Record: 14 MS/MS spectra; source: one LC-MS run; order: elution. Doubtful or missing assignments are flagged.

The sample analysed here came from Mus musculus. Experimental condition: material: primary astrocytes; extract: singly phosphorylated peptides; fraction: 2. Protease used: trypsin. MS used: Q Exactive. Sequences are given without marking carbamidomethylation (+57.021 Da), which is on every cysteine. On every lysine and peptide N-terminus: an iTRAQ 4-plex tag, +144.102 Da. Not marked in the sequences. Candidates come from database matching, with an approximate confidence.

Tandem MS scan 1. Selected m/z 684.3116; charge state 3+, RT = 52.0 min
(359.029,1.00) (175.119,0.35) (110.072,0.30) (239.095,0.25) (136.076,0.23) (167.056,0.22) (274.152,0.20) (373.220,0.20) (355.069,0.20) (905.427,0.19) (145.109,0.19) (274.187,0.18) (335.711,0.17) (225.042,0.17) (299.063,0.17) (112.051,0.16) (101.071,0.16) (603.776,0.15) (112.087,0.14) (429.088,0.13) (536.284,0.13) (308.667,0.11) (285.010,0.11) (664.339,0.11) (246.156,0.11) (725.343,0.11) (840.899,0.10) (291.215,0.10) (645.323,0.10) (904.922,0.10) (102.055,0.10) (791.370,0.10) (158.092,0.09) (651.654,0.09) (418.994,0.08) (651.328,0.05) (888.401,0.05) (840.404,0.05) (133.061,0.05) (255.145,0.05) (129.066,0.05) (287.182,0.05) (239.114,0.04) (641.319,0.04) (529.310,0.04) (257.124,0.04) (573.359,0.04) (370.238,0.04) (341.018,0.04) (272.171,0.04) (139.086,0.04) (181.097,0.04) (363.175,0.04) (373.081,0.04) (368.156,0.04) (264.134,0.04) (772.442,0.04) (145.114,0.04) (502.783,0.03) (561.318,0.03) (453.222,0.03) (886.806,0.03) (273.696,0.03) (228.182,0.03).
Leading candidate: EVYQQQQYGS(+79.97)GGRGNR
Posterior probability: 0.90
Also possible: n/a
Modifications: phosphorylation on S10
Error: -0.5 ppm
Intensity explained: 34%
Protein: Heterogeneous nuclear ribonucleoprotein A/B (Hnrnpab, Q99020)
Annotation: 175.12: y1, 136.08: imm(Y), 274.15: b1, 373.22: b2, 905.43: y9-98, 145.11: whole tag, 101.07: imm(Q), 112.09: imm(R-17), 536.28: b3, 308.67: y6^2, 664.34: b4, 246.16: a1, 840.90: y15-98^2 isotope, 102.06: imm(E), 158.09: y1-17, 651.65: precursor-98^3, 840.40: y15-98^2, 453.22: y9-98^2

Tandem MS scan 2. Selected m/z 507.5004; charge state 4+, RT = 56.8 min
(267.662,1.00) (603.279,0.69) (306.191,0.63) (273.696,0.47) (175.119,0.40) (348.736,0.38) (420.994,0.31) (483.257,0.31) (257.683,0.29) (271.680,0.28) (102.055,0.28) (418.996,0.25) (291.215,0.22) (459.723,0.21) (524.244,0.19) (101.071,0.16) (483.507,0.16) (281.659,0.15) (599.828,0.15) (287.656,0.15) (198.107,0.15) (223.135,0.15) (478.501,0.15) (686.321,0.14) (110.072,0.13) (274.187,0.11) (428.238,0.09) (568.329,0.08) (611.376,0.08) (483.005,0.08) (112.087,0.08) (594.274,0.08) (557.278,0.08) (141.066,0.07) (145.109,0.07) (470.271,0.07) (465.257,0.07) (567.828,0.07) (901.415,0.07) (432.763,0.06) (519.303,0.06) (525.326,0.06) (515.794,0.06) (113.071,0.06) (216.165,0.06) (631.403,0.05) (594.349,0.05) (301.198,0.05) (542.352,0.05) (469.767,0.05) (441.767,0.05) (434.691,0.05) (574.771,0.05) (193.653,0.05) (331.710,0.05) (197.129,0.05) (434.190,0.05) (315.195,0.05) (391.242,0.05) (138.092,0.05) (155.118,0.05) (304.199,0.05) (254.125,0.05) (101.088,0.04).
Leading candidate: RLQS(+79.97)IGTENTEENRR
Posterior probability: 0.95
Also possible: n/a
Modifications: phosphorylation on S4
Error: +0.5 ppm
Intensity explained: 43%
Annotation: 603.28: y10^2, 306.19: b4-98^2, 175.12: y1, 271.68: b3^2, 102.06: imm(E), 459.72: y7^2, 524.24: y8^2, 101.07: imm(Q), 287.66: y4^2, 223.14: y3^2, 686.32: y5-17, 428.24: y3-17, 611.38: b4-98, 483.01: precursor-98^4, 112.09: imm(R-17), 594.27: y10-18^2, 557.28: y4-17, 145.11: whole tag, 901.42: y7-17, 525.33: b3-17, 542.35: b3, 441.77: b7-98^2, 574.77: y9^2, 391.24: b6-98^2

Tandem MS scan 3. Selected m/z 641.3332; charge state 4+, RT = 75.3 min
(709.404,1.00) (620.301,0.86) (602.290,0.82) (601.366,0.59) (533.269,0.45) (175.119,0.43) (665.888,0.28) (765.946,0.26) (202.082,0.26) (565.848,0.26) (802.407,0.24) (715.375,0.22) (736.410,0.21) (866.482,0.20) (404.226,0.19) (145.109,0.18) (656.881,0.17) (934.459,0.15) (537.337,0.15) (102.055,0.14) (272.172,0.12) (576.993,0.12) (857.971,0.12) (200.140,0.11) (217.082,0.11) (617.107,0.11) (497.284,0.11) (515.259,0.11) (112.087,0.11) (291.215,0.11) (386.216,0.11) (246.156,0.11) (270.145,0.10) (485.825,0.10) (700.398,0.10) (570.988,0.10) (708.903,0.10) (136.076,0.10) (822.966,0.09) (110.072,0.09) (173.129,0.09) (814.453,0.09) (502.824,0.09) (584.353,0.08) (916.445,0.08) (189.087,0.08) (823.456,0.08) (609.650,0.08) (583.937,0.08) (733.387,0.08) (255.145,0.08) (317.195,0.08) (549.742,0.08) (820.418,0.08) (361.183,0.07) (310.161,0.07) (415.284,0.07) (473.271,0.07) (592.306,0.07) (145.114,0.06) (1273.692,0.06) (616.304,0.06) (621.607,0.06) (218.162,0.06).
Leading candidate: TASESISNLSEAGS(+79.97)VKKGER
Posterior probability: 0.99
Also possible: n/a
Modifications: phosphorylation on S14
Error: -1.0 ppm
Intensity explained: 73%
Protein: CAP-Gly domain-containing linker protein 1 (Clip1, Q922J3)
Annotation: 709.40: y11-98^2, 620.30: b5, 602.29: b5-18, 601.37: y9-98^2, 533.27: b4, 175.12: y1, 665.89: y10-98^2, 765.95: y12-98^2, 202.08: int. SN, 565.85: y8-98^2, 802.41: b7-18, 715.38: b6-18, 866.48: y14-98^2, 404.23: b3, 145.11: whole tag, 934.46: b8, 537.34: y7-98^2, 102.06: imm(E), 217.08: int. SE, 515.26: b4-18, 112.09: imm(R-17), 386.22: b3-18, 246.16: b1, 822.97: y13-98^2, 502.82: y6^2, 916.45: b8-18, 189.09: int. SE-28, 733.39: b6, 317.20: b2, 820.42: b7, 361.18: y3, 592.31: a5, 218.16: a1

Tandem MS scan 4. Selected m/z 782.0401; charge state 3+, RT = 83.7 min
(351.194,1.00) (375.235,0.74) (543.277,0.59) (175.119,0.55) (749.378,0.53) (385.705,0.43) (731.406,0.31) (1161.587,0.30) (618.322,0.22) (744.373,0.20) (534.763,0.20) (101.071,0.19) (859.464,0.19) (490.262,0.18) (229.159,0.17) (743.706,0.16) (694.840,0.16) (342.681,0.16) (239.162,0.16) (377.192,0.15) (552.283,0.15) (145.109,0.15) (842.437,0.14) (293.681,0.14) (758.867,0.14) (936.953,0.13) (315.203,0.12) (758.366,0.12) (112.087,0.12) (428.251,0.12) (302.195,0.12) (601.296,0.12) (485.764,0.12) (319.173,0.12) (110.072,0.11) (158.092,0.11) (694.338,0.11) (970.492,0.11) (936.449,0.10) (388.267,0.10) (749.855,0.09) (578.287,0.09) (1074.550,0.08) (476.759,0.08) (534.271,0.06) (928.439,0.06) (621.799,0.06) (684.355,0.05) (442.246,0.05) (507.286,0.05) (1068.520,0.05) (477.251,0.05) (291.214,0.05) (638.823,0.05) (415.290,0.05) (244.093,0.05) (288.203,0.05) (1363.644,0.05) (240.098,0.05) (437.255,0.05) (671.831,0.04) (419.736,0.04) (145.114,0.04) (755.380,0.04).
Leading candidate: RREDS(+79.97)LSDSSQQLQDSLR
Posterior probability: 0.99
Also possible: n/a
Modifications: phosphorylation on S5
Error: +2.0 ppm
Intensity explained: 74%
Protein: ELKS/Rab6-interacting/CAST family member 1 (Erc1, Q99MI1)
Annotation: 351.19: b4^2, 375.24: y3, 543.28: b8-98^2, 175.12: y1, 749.38: precursor-98^3, 385.71: b5-98^2, 731.41: y6, 1161.59: y10, 618.32: y5, 101.07: imm(Q), 859.46: y7, 490.26: y4, 229.16: b2^2, 694.84: b11-98^2 isotope, 342.68: b4-17^2, 145.11: whole tag, 842.44: y7-17, 293.68: b3^2, 758.87: b12-98^2 isotope, 936.95: b15-98^2 isotope, 758.37: b12-98^2, 112.09: imm(R-17), 601.30: y5-17, 485.76: b7-98^2, 158.09: y1-17, 694.34: b11-98^2, 970.49: y8-17, 936.45: b15-98^2, 1074.55: y9, 684.36: b4-17, 442.25: b6-98^2, 244.09: int. QD, 288.20: y2, 1363.64: y12

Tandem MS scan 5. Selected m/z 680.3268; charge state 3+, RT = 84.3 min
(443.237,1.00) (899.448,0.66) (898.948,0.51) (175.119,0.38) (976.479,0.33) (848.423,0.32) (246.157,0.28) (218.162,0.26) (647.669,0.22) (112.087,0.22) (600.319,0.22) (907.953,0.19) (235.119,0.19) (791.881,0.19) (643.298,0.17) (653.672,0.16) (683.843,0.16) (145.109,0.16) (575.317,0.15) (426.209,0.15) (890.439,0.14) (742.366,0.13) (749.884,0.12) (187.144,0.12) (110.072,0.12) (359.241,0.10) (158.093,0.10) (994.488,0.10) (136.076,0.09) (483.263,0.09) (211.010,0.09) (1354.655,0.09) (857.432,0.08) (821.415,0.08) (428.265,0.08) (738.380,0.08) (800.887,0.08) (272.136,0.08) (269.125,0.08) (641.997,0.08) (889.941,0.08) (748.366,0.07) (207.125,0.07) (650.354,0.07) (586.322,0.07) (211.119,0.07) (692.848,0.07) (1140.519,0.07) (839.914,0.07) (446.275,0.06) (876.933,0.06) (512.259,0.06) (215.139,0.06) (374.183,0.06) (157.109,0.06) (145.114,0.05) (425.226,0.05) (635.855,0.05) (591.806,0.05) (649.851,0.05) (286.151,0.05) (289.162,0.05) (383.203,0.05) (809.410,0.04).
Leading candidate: TLSEYARPHVMS(+79.97)PGNR
Posterior probability: 0.99
Also possible: n/a
Modifications: phosphorylation on S12
Error: +0.4 ppm
Intensity explained: 66%
Protein: Atrophin-1 (Atn1, O35126)
Annotation: 443.24: y4, 175.12: y1, 976.48: y9-98, 848.42: y15-98^2, 246.16: b1, 218.16: a1, 647.67: precursor-98^3, 112.09: imm(R-17), 600.32: b9^2, 235.12: int. PH, 791.88: y14-98^2, 643.30: y6-98, 683.84: y12-98^2, 145.11: whole tag, 575.32: b4, 426.21: y4-17, 742.37: y7-98, 749.88: b12-98^2, 110.07: imm(H), 359.24: b2, 158.09: y1-17, 136.08: imm(Y), 483.26: b7^2, 428.27: b3-18, 738.38: b5, 272.14: y2-17, 269.13: int. PGN, 748.37: y13-98^2, 207.13: int. PH-28, 650.35: b10^2 isotope, 446.28: b3, 512.26: y5-98, 157.11: y1-18, 425.23: y4-18, 591.81: b9-17^2, 649.85: b10^2, 289.16: y2, 809.41: b6

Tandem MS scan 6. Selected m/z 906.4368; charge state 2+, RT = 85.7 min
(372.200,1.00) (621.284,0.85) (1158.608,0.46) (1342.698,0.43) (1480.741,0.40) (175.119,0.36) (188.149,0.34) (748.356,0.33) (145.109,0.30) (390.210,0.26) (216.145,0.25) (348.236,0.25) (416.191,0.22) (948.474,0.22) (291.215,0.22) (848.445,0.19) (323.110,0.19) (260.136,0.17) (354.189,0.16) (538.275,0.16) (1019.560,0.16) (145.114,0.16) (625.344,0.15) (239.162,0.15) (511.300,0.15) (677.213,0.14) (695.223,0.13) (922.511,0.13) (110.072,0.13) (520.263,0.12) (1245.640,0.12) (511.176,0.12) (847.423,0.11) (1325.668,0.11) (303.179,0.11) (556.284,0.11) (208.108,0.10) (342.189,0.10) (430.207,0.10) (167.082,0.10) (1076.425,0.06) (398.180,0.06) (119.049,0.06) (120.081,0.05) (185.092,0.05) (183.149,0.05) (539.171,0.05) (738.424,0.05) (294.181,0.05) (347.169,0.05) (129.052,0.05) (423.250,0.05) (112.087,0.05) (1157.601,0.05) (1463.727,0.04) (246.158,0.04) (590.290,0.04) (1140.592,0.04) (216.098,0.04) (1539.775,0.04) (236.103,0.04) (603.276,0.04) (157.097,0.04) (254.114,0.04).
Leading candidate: ASS(+79.97)PSPLTVGTAESQR
Posterior probability: 0.95
Also possible: AS(+79.97)SPSPLTVGTAESQR (0.05)
The fragments leave the site open.
Modifications: phosphorylation on S3
Error: +0.4 ppm
Intensity explained: 47%
Protein: mRNA-decapping enzyme 1A (Dcp1a, Q91YD3)
Annotation (best match): 372.20: b3-98, 1158.61: y11, 1342.70: y13, 175.12: y1, 188.15: a1, 748.36: y7, 145.11: whole tag, 390.21: y3, 216.15: b1, 948.47: y9, 1245.64: y12, 847.42: y8, 1325.67: y13-17, 303.18: b2, 556.28: b5-98, 167.08: int. PS-18, 185.09: int. PS, 112.09: imm(R-17), 590.29: y5, 1140.59: y11-18, 216.10: int. SQ, 1539.78: b15-98, 157.10: int. VG

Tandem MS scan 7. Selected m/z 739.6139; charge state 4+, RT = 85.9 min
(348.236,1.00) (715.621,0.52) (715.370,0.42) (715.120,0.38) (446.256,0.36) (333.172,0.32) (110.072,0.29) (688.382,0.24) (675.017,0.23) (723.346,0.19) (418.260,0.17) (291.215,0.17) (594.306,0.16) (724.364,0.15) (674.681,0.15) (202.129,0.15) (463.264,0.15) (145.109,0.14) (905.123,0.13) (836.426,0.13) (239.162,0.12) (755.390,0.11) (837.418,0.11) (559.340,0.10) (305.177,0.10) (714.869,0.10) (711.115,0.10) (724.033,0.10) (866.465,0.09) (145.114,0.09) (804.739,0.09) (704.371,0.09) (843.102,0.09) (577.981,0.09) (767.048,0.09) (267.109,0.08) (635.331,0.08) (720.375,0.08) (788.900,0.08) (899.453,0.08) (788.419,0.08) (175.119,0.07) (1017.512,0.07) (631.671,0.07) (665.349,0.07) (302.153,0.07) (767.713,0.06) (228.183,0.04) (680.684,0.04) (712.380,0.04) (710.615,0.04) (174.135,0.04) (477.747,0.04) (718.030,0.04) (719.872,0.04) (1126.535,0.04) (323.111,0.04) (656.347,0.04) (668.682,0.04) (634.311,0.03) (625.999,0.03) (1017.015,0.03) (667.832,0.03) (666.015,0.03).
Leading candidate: GMIIEHEGDRPAS(+79.97)KTEIEMDGK
Posterior probability: 0.60
Also possible: GMIIEHEGDRPASKT(+79.97)EIEMDGK (0.40)
The fragments leave the site open.
Annotation (best match): 348.24: y2, 715.62: precursor-98^4 2nd isotope, 715.37: precursor-98^4 isotope, 715.12: precursor-98^4, 446.26: b3, 333.17: b2, 110.07: imm(H), 688.38: b5, 723.35: y5, 418.26: a3, 291.22: y1, 594.31: y4, 202.13: b1, 463.26: y3, 145.11: whole tag, 836.43: y6, 559.34: b4, 305.18: a2, 866.47: y13-98^2, 704.37: y10-98^2, 267.11: int. EH, 788.42: y12-98^2, 1017.51: y16-98^2 isotope, 174.14: a1, 477.75: b7^2, 1126.54: b9, 1017.02: y16-98^2

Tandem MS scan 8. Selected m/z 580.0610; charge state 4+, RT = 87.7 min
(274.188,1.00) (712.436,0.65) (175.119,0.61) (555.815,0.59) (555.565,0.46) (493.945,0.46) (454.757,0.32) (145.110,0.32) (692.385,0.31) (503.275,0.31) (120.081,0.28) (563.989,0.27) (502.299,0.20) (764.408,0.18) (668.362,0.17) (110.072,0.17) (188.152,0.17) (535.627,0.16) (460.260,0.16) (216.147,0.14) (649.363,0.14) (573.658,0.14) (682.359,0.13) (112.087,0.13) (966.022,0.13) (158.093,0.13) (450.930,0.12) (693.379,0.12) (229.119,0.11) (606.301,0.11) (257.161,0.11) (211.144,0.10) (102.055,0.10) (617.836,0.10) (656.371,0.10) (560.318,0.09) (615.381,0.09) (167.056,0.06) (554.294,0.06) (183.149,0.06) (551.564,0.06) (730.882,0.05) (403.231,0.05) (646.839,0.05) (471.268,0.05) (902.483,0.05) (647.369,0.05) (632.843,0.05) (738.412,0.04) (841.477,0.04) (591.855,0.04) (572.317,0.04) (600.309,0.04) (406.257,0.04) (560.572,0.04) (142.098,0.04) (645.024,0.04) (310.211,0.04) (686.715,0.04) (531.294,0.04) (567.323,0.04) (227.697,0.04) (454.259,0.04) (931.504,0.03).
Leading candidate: AAFSKDES(+79.97)KEPIVEVR
Posterior probability: 0.99
Also possible: n/a
Modifications: phosphorylation on S8
Error: +2.5 ppm
Intensity explained: 61%
Protein: Neural cell adhesion molecule 1 (Ncam1, P13595)
Annotation: 274.19: y2, 712.44: y6, 175.12: y1, 555.82: precursor-98^4 isotope, 555.57: precursor-98^4, 454.76: b6^2, 145.11: whole tag, 503.28: b4-18, 120.08: imm(F), 502.30: y4, 188.15: a1, 216.15: b1, 112.09: imm(R-17), 158.09: y1-17, 229.12: int. VE, 257.16: y2-17, 211.14: int. PI, 102.06: imm(E), 656.37: y10-98^2, 615.38: y5, 183.15: int. PI-28, 403.23: y3, 841.48: y7, 591.86: y9-98^2, 406.26: a3, 310.21: int. PIV

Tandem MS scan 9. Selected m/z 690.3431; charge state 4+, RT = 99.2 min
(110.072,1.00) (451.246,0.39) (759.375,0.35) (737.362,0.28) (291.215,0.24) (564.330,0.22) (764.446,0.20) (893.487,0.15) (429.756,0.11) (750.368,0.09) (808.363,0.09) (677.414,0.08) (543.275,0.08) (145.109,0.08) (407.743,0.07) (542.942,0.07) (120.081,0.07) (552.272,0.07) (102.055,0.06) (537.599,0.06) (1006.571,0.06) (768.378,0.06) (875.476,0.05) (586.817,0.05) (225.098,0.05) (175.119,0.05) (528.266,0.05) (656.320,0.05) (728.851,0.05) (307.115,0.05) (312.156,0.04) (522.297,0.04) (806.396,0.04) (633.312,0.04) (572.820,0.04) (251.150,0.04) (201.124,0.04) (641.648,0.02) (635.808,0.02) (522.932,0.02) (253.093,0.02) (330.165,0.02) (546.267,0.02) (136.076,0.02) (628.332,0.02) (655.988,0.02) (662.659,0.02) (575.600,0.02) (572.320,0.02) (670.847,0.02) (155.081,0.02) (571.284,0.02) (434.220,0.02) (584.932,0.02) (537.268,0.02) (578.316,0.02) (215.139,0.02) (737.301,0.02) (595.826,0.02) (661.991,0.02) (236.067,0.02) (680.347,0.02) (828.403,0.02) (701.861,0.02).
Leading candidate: RKTS(+79.97)DANETEDHLESLICK
Posterior probability: 0.70
Also possible: RKT(+79.97)SDANETEDHLESLICK (0.30)
The fragments leave the site open.
Protein: Nuclear cap-binding protein subunit 1 (Ncbp1, Q3UYV9)
Annotation (best match): 110.07: imm(H), 451.25: y2, 759.38: b11-98^2, 291.22: y1, 564.33: y3, 764.45: y5, 893.49: y6, 429.76: b5-98^2, 808.36: b11^2, 677.41: y4, 145.11: whole tag, 102.06: imm(E), 1006.57: y7, 875.48: y6-18, 586.82: b8-98^2, 225.10: int. DH-28, 312.16: int. LES-18, 522.30: b7-98^2, 251.15: int. HL, 201.12: int. SL, 635.81: b8^2, 253.09: int. DH, 330.17: int. LES, 572.32: y8^2, 571.28: b7^2, 434.22: y2-17, 584.93: b12^3, 701.86: b10-98^2

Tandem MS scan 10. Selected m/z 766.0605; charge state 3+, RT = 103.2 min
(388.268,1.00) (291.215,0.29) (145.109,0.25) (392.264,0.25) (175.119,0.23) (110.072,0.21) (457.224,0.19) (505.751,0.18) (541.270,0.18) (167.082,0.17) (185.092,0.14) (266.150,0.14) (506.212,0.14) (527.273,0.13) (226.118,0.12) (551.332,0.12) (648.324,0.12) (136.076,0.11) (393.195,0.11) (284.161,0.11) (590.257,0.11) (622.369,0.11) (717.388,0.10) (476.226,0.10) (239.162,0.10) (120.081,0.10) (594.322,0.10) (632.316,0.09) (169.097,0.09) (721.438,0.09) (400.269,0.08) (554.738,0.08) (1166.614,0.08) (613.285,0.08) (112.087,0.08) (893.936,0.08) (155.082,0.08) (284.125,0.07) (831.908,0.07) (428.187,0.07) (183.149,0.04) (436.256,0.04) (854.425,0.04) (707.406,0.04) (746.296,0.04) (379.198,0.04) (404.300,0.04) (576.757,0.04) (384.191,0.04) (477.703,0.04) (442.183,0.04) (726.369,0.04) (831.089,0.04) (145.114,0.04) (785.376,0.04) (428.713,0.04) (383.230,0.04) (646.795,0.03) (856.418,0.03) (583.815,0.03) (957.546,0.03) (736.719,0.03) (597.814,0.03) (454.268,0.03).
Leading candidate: RYS(+79.97)DHAGPAIPSVVAYPK
Posterior probability: 0.99
Also possible: n/a
Modifications: phosphorylation on S3
Error: -2.6 ppm
Intensity explained: 67%
Protein: MAP/microtubule affinity-regulating kinase 3 (Mark3, Q03141)
Annotation: 388.27: y2, 291.22: y1, 145.11: whole tag, 110.07: imm(H), 457.22: b7-98^2, 505.75: b8-98^2, 541.27: b9-98^2, 167.08: int. PS-18, 185.09: int. PS, 266.15: int. PSV-18, 506.21: b7^2, 226.12: int. AGP, 551.33: y3, 648.32: b4-98, 136.08: imm(Y), 393.20: b5-98^2, 284.16: int. PSV, 590.26: b9^2, 622.37: y4, 169.10: int. PA, 721.44: y5, 554.74: b8^2, 112.09: imm(R-17), 155.08: int. GP, 746.30: b4, 477.70: b6^2, 442.18: b5^2, 785.38: b5-98, 428.71: b6-98^2, 383.23: int. PSVV, 646.80: b10^2, 856.42: b6-98, 597.81: b10-98^2, 454.27: y7^2

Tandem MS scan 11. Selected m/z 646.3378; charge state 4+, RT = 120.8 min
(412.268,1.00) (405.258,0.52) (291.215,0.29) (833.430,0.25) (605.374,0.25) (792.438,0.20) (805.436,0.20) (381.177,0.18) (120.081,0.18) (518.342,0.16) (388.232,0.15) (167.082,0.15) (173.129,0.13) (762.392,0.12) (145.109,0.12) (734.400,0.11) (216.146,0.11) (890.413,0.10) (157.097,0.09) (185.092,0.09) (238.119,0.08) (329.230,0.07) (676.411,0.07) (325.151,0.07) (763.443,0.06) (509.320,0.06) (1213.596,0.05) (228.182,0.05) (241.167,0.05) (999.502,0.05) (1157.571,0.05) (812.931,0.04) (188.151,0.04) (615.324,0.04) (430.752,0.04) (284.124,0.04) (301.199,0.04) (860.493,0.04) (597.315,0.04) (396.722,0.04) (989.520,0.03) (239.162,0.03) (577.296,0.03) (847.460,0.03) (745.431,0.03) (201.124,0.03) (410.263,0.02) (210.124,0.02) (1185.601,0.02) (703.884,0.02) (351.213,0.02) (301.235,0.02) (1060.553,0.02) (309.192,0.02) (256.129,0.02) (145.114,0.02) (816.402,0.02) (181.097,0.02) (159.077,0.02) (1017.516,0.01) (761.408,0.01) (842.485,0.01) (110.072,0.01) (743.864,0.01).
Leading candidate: ALT(+79.97)PPADPPRYTFAPSASLNK
Posterior probability: 0.99
Also possible: n/a
Modifications: phosphorylation on T3
Error: +1.4 ppm
Intensity explained: 78%
Protein: PDZ and LIM domain protein 7 (Pdlim7, Q3TJD7)
Annotation: 412.27: b3-98, 405.26: y2, 291.22: y1, 605.37: y4, 792.44: b7-98, 381.18: int. PPAD, 120.08: imm(F), 518.34: y3, 388.23: y2-17, 167.08: int. PS-18, 173.13: int. SL-28, 762.39: int. PPRYTF, 145.11: whole tag, 216.15: b1, 890.41: b7, 157.10: int. PS-28, 185.09: int. PS, 238.12: int. APS-18, 329.23: b2, 676.41: y5, 763.44: y6, 509.32: b4-98, 812.93: b14-98^2, 188.15: a1, 615.32: int. PPRYT, 430.75: y7^2, 284.12: int. PAD, 860.49: y7, 745.43: y6-18, 201.12: int. SL, 703.88: b12-98^2, 351.21: int. PPR, 301.24: a2, 256.13: int. APS, 159.08: int. SA, 842.49: y7-18, 743.86: b12-18^2

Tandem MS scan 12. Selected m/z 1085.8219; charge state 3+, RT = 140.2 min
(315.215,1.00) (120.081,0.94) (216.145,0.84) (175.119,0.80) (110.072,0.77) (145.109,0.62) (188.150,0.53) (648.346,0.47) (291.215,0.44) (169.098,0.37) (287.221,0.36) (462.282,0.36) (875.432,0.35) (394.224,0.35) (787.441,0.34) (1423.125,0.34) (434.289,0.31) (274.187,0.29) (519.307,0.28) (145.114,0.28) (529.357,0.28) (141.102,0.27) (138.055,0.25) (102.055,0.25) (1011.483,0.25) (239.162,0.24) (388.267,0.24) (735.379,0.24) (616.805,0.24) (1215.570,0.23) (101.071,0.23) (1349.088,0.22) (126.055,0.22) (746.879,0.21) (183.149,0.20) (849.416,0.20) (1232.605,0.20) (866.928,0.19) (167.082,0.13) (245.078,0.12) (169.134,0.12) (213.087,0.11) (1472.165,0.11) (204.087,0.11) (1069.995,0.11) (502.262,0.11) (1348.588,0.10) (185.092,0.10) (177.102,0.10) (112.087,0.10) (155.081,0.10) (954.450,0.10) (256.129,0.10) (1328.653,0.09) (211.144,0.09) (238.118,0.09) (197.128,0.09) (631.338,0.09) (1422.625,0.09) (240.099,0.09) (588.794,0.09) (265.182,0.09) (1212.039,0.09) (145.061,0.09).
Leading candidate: AVFGESGGGGGSGEDEQFLGFGS(+79.97)DEEVRVR
Posterior probability: 0.90
Also possible: n/a
Modifications: phosphorylation on S23
Error: +5.0 ppm
Intensity explained: 63%
Protein: Histone-lysine N-methyltransferase 2A (Kmt2a, P55200)
Annotation: 315.22: b2, 120.08: imm(F), 216.15: b1, 175.12: y1, 145.11: whole tag, 188.15: a1, 648.35: b5, 287.22: a2, 462.28: b3, 875.43: y15-98^2, 394.22: y6^2, 787.44: y6, 434.29: a3, 274.19: y2, 519.31: b4, 529.36: y4, 102.06: imm(E), 735.38: b6, 616.81: y11-98^2, 101.07: imm(Q), 1349.09: y27-98^2 isotope, 746.88: y13-98^2, 849.42: b8, 1232.61: y11-98, 245.08: int. ED, 1348.59: y27-98^2, 112.09: imm(R-17), 265.18: y4^2, 1212.04: y24-98^2, 145.06: int. SG

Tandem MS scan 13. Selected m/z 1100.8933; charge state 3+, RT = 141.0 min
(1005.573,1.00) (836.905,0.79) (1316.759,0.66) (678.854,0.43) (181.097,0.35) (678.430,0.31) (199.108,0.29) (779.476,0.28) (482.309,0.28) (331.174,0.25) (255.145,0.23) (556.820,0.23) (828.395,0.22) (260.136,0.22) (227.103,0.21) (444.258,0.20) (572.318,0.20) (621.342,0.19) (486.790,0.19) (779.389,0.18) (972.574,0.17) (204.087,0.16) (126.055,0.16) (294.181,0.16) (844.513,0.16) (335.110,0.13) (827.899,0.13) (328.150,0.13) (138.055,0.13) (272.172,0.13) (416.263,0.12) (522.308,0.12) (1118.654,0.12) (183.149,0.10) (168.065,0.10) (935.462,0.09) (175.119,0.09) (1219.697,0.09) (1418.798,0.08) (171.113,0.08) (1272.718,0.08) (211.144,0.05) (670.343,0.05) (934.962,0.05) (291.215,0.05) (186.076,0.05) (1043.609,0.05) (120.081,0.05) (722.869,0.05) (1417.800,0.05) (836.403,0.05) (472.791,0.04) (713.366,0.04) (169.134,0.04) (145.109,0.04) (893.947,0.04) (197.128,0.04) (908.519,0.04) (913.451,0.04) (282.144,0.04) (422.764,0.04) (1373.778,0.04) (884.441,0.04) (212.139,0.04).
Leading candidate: DAIQKQAS(+79.97)EDSNDLTPTLPETPVPLPR
Posterior probability: 0.99
Also possible: n/a
Modifications: phosphorylation on S8
Error: +1.5 ppm
Intensity explained: 82%
Protein: Arf-GAP with SH3 domain, ANK repeat and PH domain-containing protein 1 (Asap1, Q9QWY8)
Annotation: 1005.57: y9, 836.91: b13-98^2, 1316.76: y12, 678.85: b10-98^2, 181.10: int. TP-18, 678.43: y6, 199.11: int. TP, 779.48: y7, 482.31: y4, 331.17: b2, 255.15: y2-17, 556.82: b8-98^2, 260.14: b1, 227.10: int. PE, 444.26: b3, 572.32: b4, 621.34: b9-98^2, 486.79: b6^2, 779.39: b12-98^2, 972.57: b6, 294.18: int. PVP, 844.51: b5, 328.15: int. PET, 272.17: y2, 416.26: a3, 522.31: b7^2, 1118.65: y10, 183.15: int. LP-28, 175.12: y1, 1219.70: y11, 1418.80: y13 isotope, 171.11: int. TP-28, 211.14: int. LP, 1043.61: b7, 1417.80: y13, 169.13: int. PV-28, 145.11: whole tag, 197.13: int. PV, 908.52: y8, 422.76: b5^2

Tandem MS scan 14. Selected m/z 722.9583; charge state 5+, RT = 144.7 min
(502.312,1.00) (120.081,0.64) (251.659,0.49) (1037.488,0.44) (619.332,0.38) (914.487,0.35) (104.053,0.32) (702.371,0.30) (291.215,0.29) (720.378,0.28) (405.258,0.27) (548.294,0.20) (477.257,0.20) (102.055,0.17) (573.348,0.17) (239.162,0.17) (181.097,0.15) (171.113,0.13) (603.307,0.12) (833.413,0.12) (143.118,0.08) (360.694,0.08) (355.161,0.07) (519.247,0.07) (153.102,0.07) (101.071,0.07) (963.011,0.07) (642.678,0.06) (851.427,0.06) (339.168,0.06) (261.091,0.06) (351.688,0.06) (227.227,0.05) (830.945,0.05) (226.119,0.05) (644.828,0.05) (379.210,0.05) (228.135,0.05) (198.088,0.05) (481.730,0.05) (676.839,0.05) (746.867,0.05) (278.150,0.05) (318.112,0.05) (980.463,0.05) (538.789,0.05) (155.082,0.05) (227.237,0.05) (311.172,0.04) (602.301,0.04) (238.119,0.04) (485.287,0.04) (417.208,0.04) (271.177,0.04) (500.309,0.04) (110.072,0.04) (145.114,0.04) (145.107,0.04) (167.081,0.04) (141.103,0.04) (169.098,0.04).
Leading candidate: FGQAATMEGIGAIGGT(+79.97)PPAFNRPAPGAEFAPNK
Posterior probability: 0.90
Also possible: n/a
Modifications: phosphorylation on T16
Error: -3.7 ppm
Intensity explained: 79%
Protein: Non-POU domain-containing octamer-binding protein (Nono, Q99K48)
Annotation: 502.31: y3, 120.08: imm(F), 251.66: y3^2, 1037.49: b9, 619.33: b5, 914.49: y16^2, 104.05: imm(M), 702.37: b6-18, 291.22: y1, 720.38: b6, 405.26: y2, 548.29: b4, 477.26: b3, 102.06: imm(E), 573.35: y4, 171.11: int. GI, 833.41: b7-18, 143.12: int. GI-28, 355.16: int. PGAE, 101.07: imm(Q), 963.01: y17^2, 851.43: b7, 261.09: int. ME, 226.12: int. APG, 228.14: int. GIG, 318.11: int. MEG, 980.46: b8, 155.08: int. PG, 602.30: b5-17, 485.29: y3-17, 141.10: int. PA-28, 169.10: int. PA